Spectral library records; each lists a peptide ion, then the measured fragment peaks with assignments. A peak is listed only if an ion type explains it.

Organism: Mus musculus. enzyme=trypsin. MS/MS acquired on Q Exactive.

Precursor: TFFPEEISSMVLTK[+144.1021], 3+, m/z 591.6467
1) 102.055;3 (Imm-E)
2) 104.053;8 (Imm-M)
3) 120.081;100 (Imm-F)
4) 145.108;11 (whole tag)
5) 221.128;53 (a2)
6) 249.123;25 (b2)
7) 291.215;63 (y1)
8) 356.145;28 (PEE internal)
9) 374.251;7 (y2-H2O)
10) 392.262;87 (y2)
11) 469.228;11 (PEEI internal)
12) 487.336;8 (y3-H2O)
13) 503.214;4 (FPEE internal)
14) 505.346;46 (y3)
15) 604.416;16 (y4)
16) 751.329;6 (b6)
17) 864.416;4 (b7)
18) 909.523;6 (y7)
Assignment confidence: confident

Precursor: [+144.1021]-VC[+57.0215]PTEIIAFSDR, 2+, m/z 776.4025
1) 120.081;23 (Imm-F)
2) 133.043;12 (Imm-C(cam))
3) 145.108;58 (whole tag)
4) 158.092;19 (y1-NH3)
5) 175.119;100 (y1)
6) 216.181;12 (a1)
7) 244.177;18 (b1)
8) 310.140;11 (PTE-H2O internal)
9) 328.150;21 (PTE internal)
10) 360.153;10 (y3-NH3)
11) 376.213;12 (a2)
12) 404.207;26 (b2)
13) 441.233;18 (PTEI internal)
14) 595.284;11 (y5)
15) 708.367;18 (y6)
16) 731.350;19 (b5)
17) 821.455;24 (y7)
18) 844.435;13 (b6)
19) 950.499;11 (y8)
20) 1051.537;14 (y9)
21) 1148.596;69 (y10)
22) 1308.626;35 (y11)
Assignment confidence: confident

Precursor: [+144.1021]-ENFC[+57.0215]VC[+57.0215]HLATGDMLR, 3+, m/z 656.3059
1) 110.071;100 (Imm-H)
2) 120.081;39 (Imm-F)
3) 133.043;34 (Imm-C(cam))
4) 145.109;21 (whole tag)
5) 158.092;10 (y1-NH3)
6) 175.119;58 (y1)
7) 246.156;14 (a1)
8) 251.150;7 (HL internal)
9) 270.103;6 (C[+57.0215]H-CO internal)
10) 271.176;11 (y2-NH3)
11) 274.152;19 (b1)
12) 288.203;9 (y2)
13) 298.097;7 (C[+57.0215]H internal)
14) 388.195;16 (b2)
15) 419.243;47 (y3)
16) 507.267;13 (y9(2+))
17) 534.272;7 (y4)
18) 535.264;22 (b3)
19) 546.228;17 (b7(2+))
20) 591.292;16 (y5)
21) 602.773;8 (b8(2+))
22) 667.295;15 (a4)
23) 692.338;31 (y6)
24) 695.294;48 (b4)
25) 763.378;94 (y7)
26) 794.362;48 (b5)
27) 876.460;60 (y8)
28) 926.399;12 (a6)
29) 954.391;37 (b6)
30) 1013.522;21 (y9)
31) 1173.545;12 (y10)
Assignment confidence: confident

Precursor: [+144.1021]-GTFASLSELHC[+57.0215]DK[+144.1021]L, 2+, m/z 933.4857
1) 110.071;34 (Imm-H)
2) 120.080;8 (Imm-F)
3) 133.043;7 (Imm-C(cam))
4) 145.109;46 (whole tag)
5) 174.136;27 (a1)
6) 202.130;35 (b1)
7) 251.150;7 (LH internal)
8) 275.183;27 (a2)
9) 285.168;10 (b2-H2O)
10) 298.096;7 (HC[+57.0215] internal)
11) 303.178;51 (b2)
12) 404.298;100 (y2)
13) 413.124;9 (HC[+57.0215]D internal)
14) 422.252;67 (a3)
15) 432.235;8 (b3-H2O)
16) 450.246;86 (b3)
17) 493.288;12 (a4)
18) 519.327;19 (y3)
19) 521.284;71 (b4)
20) 548.265;9 (C[+57.0215]DK[+144.1021] internal)
21) 580.322;8 (a5)
22) 590.305;60 (b5-H2O)
23) 608.316;31 (b5)
24) 679.356;56 (y4)
25) 685.319;10 (HC[+57.0215]DK[+144.1021] internal)
26) 703.392;16 (b6-H2O)
27) 721.404;13 (b6)
28) 790.425;15 (b7-H2O)
29) 798.404;9 (y5-H2O)
30) 808.431;13 (b7)
31) 816.415;59 (y5)
32) 919.466;18 (b8-H2O)
33) 929.499;19 (y6)
34) 937.474;22 (b8)
35) 1050.559;11 (b9)
36) 1058.541;9 (y7)
37) 1145.578;26 (y8)
38) 1258.657;10 (y9)
39) 1345.697;13 (y10)
Assignment confidence: confident